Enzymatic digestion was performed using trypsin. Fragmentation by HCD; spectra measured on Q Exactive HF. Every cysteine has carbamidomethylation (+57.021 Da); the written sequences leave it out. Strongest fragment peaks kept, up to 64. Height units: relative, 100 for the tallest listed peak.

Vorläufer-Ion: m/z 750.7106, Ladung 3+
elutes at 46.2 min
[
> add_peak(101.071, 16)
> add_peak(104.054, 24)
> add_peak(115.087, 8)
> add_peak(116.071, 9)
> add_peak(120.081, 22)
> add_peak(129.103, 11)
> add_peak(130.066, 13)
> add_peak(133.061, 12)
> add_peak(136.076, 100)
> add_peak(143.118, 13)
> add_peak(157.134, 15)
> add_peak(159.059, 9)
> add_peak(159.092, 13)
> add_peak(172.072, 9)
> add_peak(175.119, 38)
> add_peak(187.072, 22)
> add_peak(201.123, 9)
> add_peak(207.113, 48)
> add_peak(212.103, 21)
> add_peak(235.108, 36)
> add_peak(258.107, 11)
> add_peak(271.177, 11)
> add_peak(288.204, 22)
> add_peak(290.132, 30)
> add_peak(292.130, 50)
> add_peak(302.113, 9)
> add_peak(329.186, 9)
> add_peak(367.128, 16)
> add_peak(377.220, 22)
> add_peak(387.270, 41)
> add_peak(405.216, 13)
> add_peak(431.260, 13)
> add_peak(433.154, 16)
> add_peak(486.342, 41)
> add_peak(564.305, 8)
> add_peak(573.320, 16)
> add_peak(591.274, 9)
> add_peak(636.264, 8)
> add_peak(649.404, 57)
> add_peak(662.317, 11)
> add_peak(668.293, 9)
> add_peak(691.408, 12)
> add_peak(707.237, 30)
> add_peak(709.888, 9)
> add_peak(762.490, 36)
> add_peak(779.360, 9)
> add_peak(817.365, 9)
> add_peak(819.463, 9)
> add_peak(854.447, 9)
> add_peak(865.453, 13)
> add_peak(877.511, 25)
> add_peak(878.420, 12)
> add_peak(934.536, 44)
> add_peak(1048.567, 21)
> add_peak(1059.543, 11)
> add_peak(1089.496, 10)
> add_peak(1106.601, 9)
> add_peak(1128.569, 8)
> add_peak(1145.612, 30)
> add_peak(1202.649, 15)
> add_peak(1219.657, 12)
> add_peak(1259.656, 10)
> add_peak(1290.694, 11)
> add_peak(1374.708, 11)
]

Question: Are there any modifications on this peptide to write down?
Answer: Nope.

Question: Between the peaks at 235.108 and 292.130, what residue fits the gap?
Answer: It works out to 57.022, which fits glycine (G) (residue mass 57.021).

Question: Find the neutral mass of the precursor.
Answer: 2249.110 Da = 3 × (m/z − 1.00728).

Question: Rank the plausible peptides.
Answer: YAGLGEASQNGGPNGDLYVVIR (very high)

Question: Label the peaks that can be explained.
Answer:
m/z 101.071: imm. Q
m/z 136.076: imm. Y
m/z 172.072: int(NG)
m/z 175.119: y_1+
m/z 187.072: int(GE)
m/z 207.113: a_2+
m/z 212.103: int(PN)
m/z 235.108: b_2+
m/z 258.107: int(GEA)
m/z 271.177: y_2-NH3+
m/z 288.204: y_2+
m/z 292.130: b_3+
m/z 377.220: a_4+
m/z 387.270: y_3+
m/z 405.216: b_4+
m/z 486.342: y_4+
m/z 564.305: y_10-H2O++
m/z 573.320: y_10++
m/z 591.274: b_6+
m/z 649.404: y_5+
m/z 662.317: b_7+
m/z 762.490: y_6+
m/z 877.511: y_7+
m/z 934.536: y_8+
m/z 1048.567: y_9+
m/z 1145.612: y_10+
m/z 1202.649: y_11+
m/z 1259.656: y_12+

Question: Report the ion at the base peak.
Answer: m/z 136.076: imm. Y, the immonium ion of tyrosine.